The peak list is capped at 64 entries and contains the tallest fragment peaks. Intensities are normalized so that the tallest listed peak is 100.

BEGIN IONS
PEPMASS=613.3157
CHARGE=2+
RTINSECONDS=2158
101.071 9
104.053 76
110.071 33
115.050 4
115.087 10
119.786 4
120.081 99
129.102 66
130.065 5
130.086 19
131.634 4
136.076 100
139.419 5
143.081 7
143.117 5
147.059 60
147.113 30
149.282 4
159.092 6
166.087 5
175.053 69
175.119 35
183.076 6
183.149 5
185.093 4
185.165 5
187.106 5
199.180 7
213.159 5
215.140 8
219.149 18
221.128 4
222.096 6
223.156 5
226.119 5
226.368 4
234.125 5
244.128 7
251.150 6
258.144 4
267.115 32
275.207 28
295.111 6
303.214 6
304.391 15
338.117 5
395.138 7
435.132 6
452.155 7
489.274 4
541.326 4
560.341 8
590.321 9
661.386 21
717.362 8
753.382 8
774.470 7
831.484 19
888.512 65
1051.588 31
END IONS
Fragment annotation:
y1 +K	147.113
y2 +K	275.207
y5 +GLD	560.341
y6 +T	661.386
y7 +L	774.470
y8 +G	831.484
y9 +G	888.512
b1 +[Carbamyl]-M	175.053
b2 +Y	338.117
b3 +G	395.138
b4 +G	452.155
y1-H2O	129.102
y1-NH3	130.086
a1	147.059
int. GG	115.050
int. LT	215.140
int. DK	244.128
M immonium	104.053
Y immonium	136.076
Peptide call: [Carbamyl]-MYGGLTGLDKK, 0.90
Calculated mass: 1224.6173 Da
Error: -0.3 ppm
Share of listed intensity explained: 57%
Protein: phosphoglycerate mutase (2,3-diphosphoglycerate-dependent) (PCOR1329_LOCUS19983, A0ABN9REB1)
Residues: 52-62
Neutral mass: 1224.617 Da

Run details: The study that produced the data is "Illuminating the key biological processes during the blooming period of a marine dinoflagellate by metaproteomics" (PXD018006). The sample was taken from Prorocentrum donghaiense. Experimental condition: material: cells (field phytoplankton); setting: coastal sea, dinoflagellate bloom area; extract: tryptic peptides, high-pH reversed-phase fraction. Digest: trypsin. Run on Q Exactive HF, fragmented with HCD.